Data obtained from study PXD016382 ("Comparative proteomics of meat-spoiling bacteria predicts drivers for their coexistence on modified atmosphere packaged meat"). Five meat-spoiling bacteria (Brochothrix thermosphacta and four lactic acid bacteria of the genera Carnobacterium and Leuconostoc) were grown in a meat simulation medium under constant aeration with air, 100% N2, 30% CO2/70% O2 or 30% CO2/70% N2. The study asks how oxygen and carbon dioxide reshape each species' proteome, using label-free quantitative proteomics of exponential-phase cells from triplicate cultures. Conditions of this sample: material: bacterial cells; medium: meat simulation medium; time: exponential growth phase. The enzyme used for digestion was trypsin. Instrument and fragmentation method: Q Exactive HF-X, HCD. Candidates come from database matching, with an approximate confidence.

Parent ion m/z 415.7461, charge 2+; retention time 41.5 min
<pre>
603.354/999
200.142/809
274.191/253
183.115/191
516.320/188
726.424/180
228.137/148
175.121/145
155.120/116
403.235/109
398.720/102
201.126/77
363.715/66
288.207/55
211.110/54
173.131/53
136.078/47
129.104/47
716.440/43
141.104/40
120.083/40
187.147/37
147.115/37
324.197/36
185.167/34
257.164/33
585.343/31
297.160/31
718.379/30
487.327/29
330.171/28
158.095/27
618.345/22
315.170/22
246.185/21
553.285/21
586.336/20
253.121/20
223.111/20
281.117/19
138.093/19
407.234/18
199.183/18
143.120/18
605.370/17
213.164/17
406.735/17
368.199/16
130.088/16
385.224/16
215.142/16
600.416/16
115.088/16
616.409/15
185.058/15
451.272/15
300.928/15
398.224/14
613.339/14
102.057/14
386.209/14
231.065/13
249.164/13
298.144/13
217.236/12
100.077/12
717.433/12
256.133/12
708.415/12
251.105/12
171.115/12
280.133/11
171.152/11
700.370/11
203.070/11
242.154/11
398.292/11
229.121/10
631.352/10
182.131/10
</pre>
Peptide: NLSLEVR
P(correct): 99%
Chemical formula: C35H63N11O12 | Theoretical neutral mass: 829.4658 Da | Explained intensity: 69% | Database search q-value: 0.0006 | Organism: Carnobacterium maltaromaticum | Neutral mass: 829.478 Da | Order taken from the database: none
Interpreted peaks:
y1	175.121
y2	274.191
y3	403.235
y4	516.320
y5	603.354
y6	716.440
b2	228.137
b3	315.170
y1-NH3	158.095
y2-NH3	257.164
y3-H2O	385.224
y3-NH3	386.209
y5-H2O	585.343
b2-NH3	211.110
b3-H2O	297.160
b3-NH3	298.144
a2	200.142
prec-NH3++	407.234
int LS-CO	173.131
int LS-H2O	183.115
int LS	201.126
int EV	229.121
int SLE	330.171
Imm-E	102.057